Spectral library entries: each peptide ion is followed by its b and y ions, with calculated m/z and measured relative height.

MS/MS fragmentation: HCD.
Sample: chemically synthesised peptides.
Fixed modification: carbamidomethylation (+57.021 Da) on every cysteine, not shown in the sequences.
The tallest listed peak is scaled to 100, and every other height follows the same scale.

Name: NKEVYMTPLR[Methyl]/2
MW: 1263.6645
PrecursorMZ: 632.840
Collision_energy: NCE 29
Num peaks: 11
189.135 14 y1
243.145 21 b2
372.188 44 b3
399.271 12 y3
471.256 16 b4
500.319 27 y4
575.818 18 y9^2
631.360 20 y5
794.423 100 y6
893.491 90 y7
1022.534 94 y8

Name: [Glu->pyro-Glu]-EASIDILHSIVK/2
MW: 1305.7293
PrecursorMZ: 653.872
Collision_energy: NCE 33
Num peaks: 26
147.113 51 y1
183.076 5 b2
246.181 36 y2
270.108 15 b3
348.724 2 y6^2
359.265 9 y3
383.193 37 b4
405.266 13 y7^2
446.297 46 y4
462.779 22 y8^2
498.219 96 b5
519.321 16 y9^2
562.837 13 y10^2
583.356 69 y5
598.356 2 y11^2
611.304 25 b6
696.440 82 y6
724.388 5 b7
809.524 41 y7
861.446 19 b8
924.551 100 y8
948.479 23 b9
1037.635 5 y9
1061.563 13 b10
1124.667 3 y10
1160.631 22 b11

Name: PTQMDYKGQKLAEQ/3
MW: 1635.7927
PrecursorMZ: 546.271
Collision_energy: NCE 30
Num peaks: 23
147.076 100 y1
199.108 29 b2
276.119 6 y2
327.166 13 b3
347.156 5 y3
451.259 13 y8^2
458.207 5 b4
460.240 5 y4
532.790 53 y9^2
573.234 45 b5
588.335 8 y5
590.304 9 y10^2
645.829 4 b11^2
655.824 18 y11^2
681.348 9 b12^2
716.394 4 y6
719.853 28 y12^2
736.297 6 b6
745.869 18 b13^2
770.377 54 y13^2
773.415 42 y7
901.510 5 y8
1049.472 3 b9

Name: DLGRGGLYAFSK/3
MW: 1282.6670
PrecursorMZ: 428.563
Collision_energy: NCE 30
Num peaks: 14
147.113 14 y1
229.118 6 b2
234.145 36 y2
308.160 2 y5^2
381.213 22 y3
452.250 26 y4
499.775 2 y9^2
528.285 100 y10^2
556.284 13 b6
584.827 5 y11^2
615.314 16 y5
669.368 18 b7
832.431 4 b8
842.441 2 y8

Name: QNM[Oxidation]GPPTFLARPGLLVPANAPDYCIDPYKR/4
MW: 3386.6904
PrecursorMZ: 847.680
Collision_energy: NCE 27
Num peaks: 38
175.119 24 y1
243.109 32 b2
282.169 24 y4^2
390.144 16 b3
447.166 8 b4
476.239 4 y7^2
557.771 32 y8^2
560.600 16 y14^3
563.330 88 y4
593.623 4 y15^3
663.811 100 y10^2
678.357 28 y5
699.330 24 y11^2
748.888 4 b14^2
756.351 16 y12^2
772.404 20 y20^3
791.441 16 y6
796.083 8 y21^3
805.430 12 b15^2
833.777 12 y22^3
840.396 92 y14^2
854.964 24 b16^2
882.800 4 y23^3
889.930 8 y15^2
939.009 4 b18^2
946.472 8 y16^2
948.834 16 y25^3
951.472 20 y7
981.185 12 y26^3
1000.192 12 y27^3
1031.549 8 b20^2
1080.075 8 b21^2
1114.535 16 y8
1137.589 8 b22^2
1229.562 8 y9
1326.615 64 y10
1397.652 8 y11
1679.785 4 y14